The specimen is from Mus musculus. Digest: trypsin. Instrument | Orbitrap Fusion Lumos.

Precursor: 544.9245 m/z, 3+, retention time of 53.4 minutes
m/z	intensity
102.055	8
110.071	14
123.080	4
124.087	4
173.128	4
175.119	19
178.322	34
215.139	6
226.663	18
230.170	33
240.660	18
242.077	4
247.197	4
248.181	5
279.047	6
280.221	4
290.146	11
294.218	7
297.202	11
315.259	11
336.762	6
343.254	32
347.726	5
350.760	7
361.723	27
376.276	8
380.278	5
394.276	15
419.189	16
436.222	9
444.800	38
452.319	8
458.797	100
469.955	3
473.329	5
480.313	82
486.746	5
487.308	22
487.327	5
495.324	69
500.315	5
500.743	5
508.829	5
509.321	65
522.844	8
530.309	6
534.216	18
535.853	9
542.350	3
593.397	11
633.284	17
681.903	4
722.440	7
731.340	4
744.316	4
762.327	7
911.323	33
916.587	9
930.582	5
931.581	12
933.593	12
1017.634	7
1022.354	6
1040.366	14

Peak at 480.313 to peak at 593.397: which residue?
The distance between the peaks is 113.084, which fits the residue mass of leucine or isoleucine (L/I), 113.084.

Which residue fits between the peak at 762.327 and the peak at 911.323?
The difference is 148.996, which corresponds to cysteine (C) with methylthio (MMTS) blocking, residue mass 148.997.

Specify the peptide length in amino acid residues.
Peptide length = 11 residues.

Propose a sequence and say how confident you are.
(tmt)-IHLEC(mmts)Q(deam)VDEDR - 99%

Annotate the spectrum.
| m/z | ion |
|---|---|
| 175.119 | y1 +R |
| 290.146 | y2 +D |
| 419.189 | y3 +E |
| 534.216 | y4 +D |
| 633.284 | y5 +V |
| 762.327 | y6 +Q(deam) |
| 911.323 | y7 +C(mmts) |
| 1040.366 | y8 +E |
| 343.254 | b1 +(tmt)-I |
| 480.313 | b2 +H |
| 240.660 | b2(2+) |
| 593.397 | b3 +L |
| 297.202 | b3(2+) |
| 722.440 | b4 +E |
| 361.723 | b4(2+) |
| 436.222 | b5(2+) +C(mmts) |
| 500.743 | b6(2+) +Q(deam) |
| 744.316 | y6-H2O |
| 1022.354 | y8-H2O |
| 315.259 | a1 |
| 452.319 | a2 |
| 102.055 | E immonium |
| 110.071 | H immonium |
| 230.170 | tag ion |

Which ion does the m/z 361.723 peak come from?
Assignment for m/z 361.723: b4(2+), i.e. the first 4 residues (IHLE), charge 2+.